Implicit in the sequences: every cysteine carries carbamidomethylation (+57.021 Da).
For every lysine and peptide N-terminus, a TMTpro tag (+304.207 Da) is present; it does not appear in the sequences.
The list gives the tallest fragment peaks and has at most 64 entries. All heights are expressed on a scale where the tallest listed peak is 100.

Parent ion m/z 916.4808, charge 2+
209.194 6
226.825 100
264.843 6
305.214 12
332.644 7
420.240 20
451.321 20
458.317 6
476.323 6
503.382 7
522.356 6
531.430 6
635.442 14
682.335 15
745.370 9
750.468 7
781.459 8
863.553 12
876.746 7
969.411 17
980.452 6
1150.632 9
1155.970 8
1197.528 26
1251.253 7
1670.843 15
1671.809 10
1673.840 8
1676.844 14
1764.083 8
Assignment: DFN[Deamidated]GDDLDLAK
Estimated confidence: confident
Formula: C68[13C]14H128N14[15N]4O28
Monoisotopic mass: 1830.9497 Da
Intensity explained: 39%
Backbone bonds with an ion: 7 of 10
Source protein: PilZ domain-containing protein (Bd0378, Q6MQT2)
Position in protein: 131-141
Precursor neutral mass: 1830.947 Da
Ions assigned: 1197.528 [b8] | 451.321 [y1] | 420.240 [b1] | 969.411 [b6] | 682.335 [b3] | 635.442 [y3] | 863.553 [y5] | 305.214 [tag ion] | 1150.632 [y8] | 750.468 [y4] | 522.356 [y2]

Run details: Proteolytic enzyme: trypsin. Spectra from Orbitrap Fusion Lumos.